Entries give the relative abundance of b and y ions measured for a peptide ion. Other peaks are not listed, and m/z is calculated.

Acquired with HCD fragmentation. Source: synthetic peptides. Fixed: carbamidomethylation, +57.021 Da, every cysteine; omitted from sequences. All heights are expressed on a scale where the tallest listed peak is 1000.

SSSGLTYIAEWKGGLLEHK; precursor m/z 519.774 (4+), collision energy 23
147.113 ... 26 y1
175.071 ... 175 b2
263.653 ... 8 y4^2
284.172 ... 27 y2
319.125 ... 7 b4
413.214 ... 7 y3
423.231 ... 73 y11^3
432.209 ... 36 b5
441.264 ... 11 y8^2
460.926 ... 68 y12^3
533.257 ... 58 b6
534.303 ... 138 y9^2
548.963 ... 43 y14^3
586.658 ... 49 y15^3
598.825 ... 216 y10^2
605.665 ... 38 y16^3
634.343 ... 1000 y11^2
634.676 ... 184 y17^3
663.686 ... 14 y18^3
690.885 ... 329 y12^2
696.320 ... 130 b7
753.425 ... 48 y7
772.417 ... 217 y13^2
809.404 ... 17 b8
822.941 ... 281 y14^2
879.483 ... 35 y15^2
907.994 ... 30 y16^2

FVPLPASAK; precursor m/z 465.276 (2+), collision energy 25
147.113 ... 3 y1
218.150 ... 1 y2
237.140 ... 11 y5^2
247.144 ... 206 b2
293.682 ... 2 y6^2
305.182 ... 5 y3
342.208 ... 1000 y7^2
344.197 ... 3 b3
376.219 ... 2 y4
391.742 ... 10 y8^2
457.281 ... 1 b4
473.272 ... 306 y5
586.356 ... 18 y6
683.409 ... 668 y7
782.477 ... 2 y8

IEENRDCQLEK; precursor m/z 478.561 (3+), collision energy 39
147.113 ... 1000 y1
243.134 ... 349 b2
259.153 ... 103 y4^2
276.155 ... 448 y2
389.239 ... 228 y3
517.298 ... 35 y4
531.753 ... 183 y8^2
596.275 ... 193 y9^2
642.321 ... 6 b5
660.796 ... 311 y10^2
677.329 ... 94 y5
792.356 ... 57 y6
917.378 ... 90 b7
948.457 ... 7 y7
1045.437 ... 341 b8
1062.500 ... 42 y8
1191.542 ... 31 y9

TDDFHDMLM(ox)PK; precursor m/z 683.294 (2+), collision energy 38
147.113 ... 575 y1
217.082 ... 288 b2
244.166 ... 1000 y2
332.109 ... 393 b3
391.201 ... 166 y3
635.326 ... 93 y5
731.263 ... 537 b6
750.352 ... 125 y6
862.304 ... 279 b7
975.388 ... 115 b8

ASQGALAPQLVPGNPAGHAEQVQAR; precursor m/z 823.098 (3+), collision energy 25
175.119 ... 20 y1
246.156 ... 10 y2
287.135 ... 31 b3
344.156 ... 72 b4
374.215 ... 19 y3
415.194 ... 139 b5
469.744 ... 9 y8^2
473.283 ... 9 y4
498.254 ... 9 y9^2
528.278 ... 154 b6
582.299 ... 133 y11^2
599.315 ... 246 b7
601.342 ... 24 y5
639.321 ... 6 y12^2
667.832 ... 12 y13^2
696.367 ... 5 b8
716.358 ... 489 y14^2
730.384 ... 13 y6
765.892 ... 121 y15^2
801.421 ... 24 y7
822.434 ... 52 y16^2
886.464 ... 16 y17^2
934.990 ... 1000 y18^2
937.510 ... 12 b10
938.480 ... 14 y8
970.508 ... 234 y19^2
995.502 ... 17 y9
1027.051 ... 96 y20^2
1036.579 ... 19 b11
1062.569 ... 19 y21^2
1066.539 ... 5 y10
1091.080 ... 56 y22^2
1163.592 ... 56 y11
1277.635 ... 4 y12
1334.656 ... 6 y13
1431.709 ... 223 y14
1530.777 ... 7 y15
1643.861 ... 3 y16

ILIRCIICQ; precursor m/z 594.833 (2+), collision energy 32
147.076 ... 311 y1
227.175 ... 118 b2
307.107 ... 713 y2
328.699 ... 32 b5^2
340.259 ... 6 b3
385.241 ... 41 b6^2
420.191 ... 45 y3
441.783 ... 10 b7^2
496.361 ... 61 b4
656.391 ... 171 b5
769.475 ... 504 b6
849.407 ... 115 y6
882.559 ... 1000 b7
962.491 ... 295 y7
1042.590 ... 201 b8
1075.575 ... 75 y8

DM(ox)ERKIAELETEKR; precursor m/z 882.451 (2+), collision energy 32
175.119 ... 799 y1
303.214 ... 1000 y2
533.304 ... 234 y4
548.213 ... 70 b4
686.899 ... 298 y11^2
751.420 ... 145 y12^2
775.431 ... 280 y6
824.938 ... 830 y13^2
860.429 ... 119 b7
975.511 ... 204 y8
1088.595 ... 188 y9
1216.690 ... 164 y10
1231.599 ... 55 b10

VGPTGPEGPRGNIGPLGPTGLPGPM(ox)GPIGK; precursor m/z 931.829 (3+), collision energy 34
147.113 ... 44 y1
157.097 ... 22 b2
204.134 ... 113 y2
254.150 ... 33 b3
317.218 ... 23 y3
355.198 ... 19 b4
412.219 ... 46 b5
414.271 ... 86 y4
435.231 ... 205 y9^2
471.293 ... 133 y5
509.272 ... 15 b6
560.281 ... 23 b12^2
618.328 ... 17 y6
619.334 ... 38 y13^2
645.333 ... 66 b14^2
647.845 ... 16 y14^2
693.860 ... 44 b15^2
715.381 ... 114 y7
750.402 ... 28 b16^2
752.913 ... 34 y16^2
772.402 ... 100 y8
778.913 ... 42 b17^2
869.455 ... 1000 y9
906.474 ... 34 b20^2
948.490 ... 21 b10
982.539 ... 45 y10
1039.560 ... 83 y11
1050.075 ... 19 y22^2
1078.586 ... 27 y23^2
1088.579 ... 33 b24^2
1119.554 ... 50 b12
1140.608 ... 30 y12
1190.608 ... 55 b26^2
1191.634 ... 71 y25^2
1220.144 ... 38 y26^2
1232.638 ... 91 b13
1237.661 ... 119 y13
1289.660 ... 171 b14
1294.682 ... 92 y14
1295.676 ... 73 b28^2
1499.797 ... 64 b16
1556.818 ... 98 b17

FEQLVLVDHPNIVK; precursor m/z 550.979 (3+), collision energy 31
147.113 ... 535 y1
246.181 ... 233 y2
277.118 ... 1000 b2
354.214 ... 74 y6^2
405.177 ... 499 b3
411.727 ... 129 y7^2
461.261 ... 331 y8^2
517.803 ... 835 y9^2
567.338 ... 636 y10^2
570.361 ... 660 y5
617.329 ... 62 b5
623.880 ... 543 y11^2
687.909 ... 537 y12^2
707.420 ... 302 y6
752.430 ... 320 y13^2
822.447 ... 511 y7
921.515 ... 559 y8
1034.599 ... 536 y9
1133.668 ... 289 y10
1246.752 ... 61 y11

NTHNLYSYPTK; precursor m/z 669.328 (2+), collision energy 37
147.113 ... 338 y1
216.098 ... 21 b2
248.160 ... 395 y2
345.213 ... 1000 y3
353.157 ... 190 b3
467.200 ... 286 b4
508.277 ... 164 y4
561.783 ... 70 y9^2
580.284 ... 247 b5
595.309 ... 118 y5
743.347 ... 105 b6
758.372 ... 124 y6
830.379 ... 67 b7
871.456 ... 104 y7
985.499 ... 144 y8
993.442 ... 15 b8
1122.558 ... 20 y9